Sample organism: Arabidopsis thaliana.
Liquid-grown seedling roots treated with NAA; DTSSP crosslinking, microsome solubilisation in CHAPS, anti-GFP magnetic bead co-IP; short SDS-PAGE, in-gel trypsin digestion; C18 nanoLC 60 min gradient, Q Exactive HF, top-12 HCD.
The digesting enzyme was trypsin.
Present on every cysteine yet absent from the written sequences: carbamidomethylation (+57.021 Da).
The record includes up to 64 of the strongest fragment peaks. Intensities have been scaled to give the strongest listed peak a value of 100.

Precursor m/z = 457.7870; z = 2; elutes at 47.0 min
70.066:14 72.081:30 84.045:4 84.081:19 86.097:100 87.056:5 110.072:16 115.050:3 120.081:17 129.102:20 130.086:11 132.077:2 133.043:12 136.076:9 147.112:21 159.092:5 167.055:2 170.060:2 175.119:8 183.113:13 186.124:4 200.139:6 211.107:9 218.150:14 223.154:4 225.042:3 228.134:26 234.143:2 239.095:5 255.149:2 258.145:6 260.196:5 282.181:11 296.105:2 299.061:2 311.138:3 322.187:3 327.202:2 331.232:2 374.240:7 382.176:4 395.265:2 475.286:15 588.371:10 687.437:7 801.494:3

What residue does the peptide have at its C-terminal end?
K, that is, lysine.

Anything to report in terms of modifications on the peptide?
Modifications to report: none.

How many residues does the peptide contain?
A total of 9 residues.

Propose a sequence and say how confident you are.
LNVLTGVAK [99%]

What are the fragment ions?
72.081 [imm V]; 84.081 [imm K-NH3]; 86.097 [imm L/I]; 87.056 [imm N]; 129.102 [y1-H2O]; 130.086 [y1-NH3]; 147.112 [y1]; 200.139 [a2]; 211.107 [b2-NH3]; 218.150 [y2]; 228.134 [b2]; 258.145 [internal TGV]; 327.202 [b3]; 374.240 [y4]; 475.286 [y5]; 588.371 [y6]; 687.437 [y7]

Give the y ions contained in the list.
y1, y2, y4, y5, y6 and y7.

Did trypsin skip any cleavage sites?
No missed cleavages.